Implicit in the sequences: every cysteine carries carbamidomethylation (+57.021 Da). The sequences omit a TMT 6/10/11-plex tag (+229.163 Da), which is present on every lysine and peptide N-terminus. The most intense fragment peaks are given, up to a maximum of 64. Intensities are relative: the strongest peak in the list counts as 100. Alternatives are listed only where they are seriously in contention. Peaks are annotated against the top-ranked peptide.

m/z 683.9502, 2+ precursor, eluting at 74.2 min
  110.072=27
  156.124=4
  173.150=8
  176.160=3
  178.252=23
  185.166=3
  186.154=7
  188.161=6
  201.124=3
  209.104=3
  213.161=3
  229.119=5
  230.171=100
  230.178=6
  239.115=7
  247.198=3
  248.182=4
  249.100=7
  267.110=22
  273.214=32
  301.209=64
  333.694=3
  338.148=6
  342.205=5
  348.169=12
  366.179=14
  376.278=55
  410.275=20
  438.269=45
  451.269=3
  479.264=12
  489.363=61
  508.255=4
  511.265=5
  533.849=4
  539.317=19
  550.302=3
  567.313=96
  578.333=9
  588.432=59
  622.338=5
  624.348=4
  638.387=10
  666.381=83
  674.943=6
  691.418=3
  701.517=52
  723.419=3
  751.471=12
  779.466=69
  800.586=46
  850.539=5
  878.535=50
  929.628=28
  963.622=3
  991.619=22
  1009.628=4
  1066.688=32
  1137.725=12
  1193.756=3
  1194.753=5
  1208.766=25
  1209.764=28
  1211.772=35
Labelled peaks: 376.278 is y(1) +K, 489.363 is y(2) +L, 588.432 is y(3) +V, 701.517 is y(4) +I, 800.586 is y(5) +V, 929.628 is y(6) +E, 1066.688 is y(7) +H, 533.849 is y(7)^2+, 301.209 is b(1) +A, 438.269 is b(2) +H, 567.313 is b(3) +E, 666.381 is b(4) +V, 333.694 is b(4)^2+, 779.466 is b(5) +I, 878.535 is b(6) +V, 991.619 is b(7) +L, 273.214 is a(1), 410.275 is a(2), 539.317 is a(3), 638.387 is a(4), 751.471 is a(5), 850.539 is a(6), 963.622 is a(7), 674.943 is precursor-H2O^2+, 185.166 is int. VI-CO, 201.124 is int. EV-CO, 213.161 is int. VI, 229.119 is int. EV, 239.115 is int. HE-CO, 249.100 is int. HE-H2O, 267.110 is int. HE, 342.205 is int. EVI, 348.169 is int. HEV-H2O, 366.179 is int. HEV, 479.264 is int. HEVI, 110.072 is imm. H, 230.171 is tag ion
Top hit: AHEVIVLK (confidence 99%)
Modified residues: only the fixed ones
Monoisotopic mass: 1365.8750 Da
Precursor error: +8.0 ppm
Matched intensity: 83%
Cleavages seen: 7 of 7
Source protein: ABC transporter related (Dhaf_3888, B8FSB6)
Position in protein: 212-219
Measured neutral mass: 1365.886 Da
Order taken from the database: none

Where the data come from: Organism: Desulfitobacterium hafniense DCB-2. Desulfitobacterium hafniense strain DCB-2 was grown in six conditions (pyruvate fermentation and five respiratory combinations of electron donors: pyruvate, lactate, H2; and acceptors: fumarate, the organohalide 3-chloro-4-hydroxyphenylacetate) to identify proteins linked to each energy metabolism. Triplicate cultures (18 samples) were split over two TMT10plex sets with a pooled bridge channel, each set fractionated into 12 OFF-Gel fractions. Conditions of this sample: strain: DCB-2; material: cells; extract: OFF-Gel peptide fraction; fraction: 09. Digest: trypsin. Instrument used: Orbitrap Fusion Lumos. Fragmentation used: HCD.